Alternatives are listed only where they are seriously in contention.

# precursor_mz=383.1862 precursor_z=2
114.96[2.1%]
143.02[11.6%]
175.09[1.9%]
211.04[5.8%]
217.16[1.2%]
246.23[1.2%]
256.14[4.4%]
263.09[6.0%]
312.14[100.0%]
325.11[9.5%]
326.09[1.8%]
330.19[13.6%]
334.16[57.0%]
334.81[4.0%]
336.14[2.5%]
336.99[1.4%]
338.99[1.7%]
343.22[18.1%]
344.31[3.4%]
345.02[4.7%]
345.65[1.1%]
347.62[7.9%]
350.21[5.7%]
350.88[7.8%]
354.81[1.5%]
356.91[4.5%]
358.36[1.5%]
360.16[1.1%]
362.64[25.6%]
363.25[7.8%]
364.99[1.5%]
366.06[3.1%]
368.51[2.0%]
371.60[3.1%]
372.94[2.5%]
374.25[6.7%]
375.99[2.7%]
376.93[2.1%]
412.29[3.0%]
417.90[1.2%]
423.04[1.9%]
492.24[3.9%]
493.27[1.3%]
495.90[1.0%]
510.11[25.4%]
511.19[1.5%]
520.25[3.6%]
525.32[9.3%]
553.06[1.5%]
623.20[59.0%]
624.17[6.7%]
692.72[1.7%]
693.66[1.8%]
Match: AALS(ph)PAR [98%]
Formula: C29H53N10O12P | Matched intensity: 72%
Peak labels:
ion	m/z
a2+	114.96
b2+	143.02
b3+	256.14
y5-H3PO4++	263.09
y5++	312.14
b4-H3PO4+ or y3-H2O+	325.11
prec-H3PO4++	334.16
y3+	343.22
y6++	347.62
prec-H2O++	374.25
y4-H3PO4+	412.29
y4+	510.11
y4+ 13C	511.19
b5+	520.25
y5-H3PO4+	525.32
y5+	623.20
y5+ 13C	624.17

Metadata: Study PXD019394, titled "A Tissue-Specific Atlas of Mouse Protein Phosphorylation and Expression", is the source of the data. Sampled organism(s): Mus musculus. The sample: run type: fraction series; material: testis; extract: phosphopeptides, SCX-IMAC enrichment; fraction: 5. Digestion was done with trypsin. Fragmentation by CID; spectra measured on LTQ Orbitrap. The fragment scans are low resolution (about ±0.5 m/z).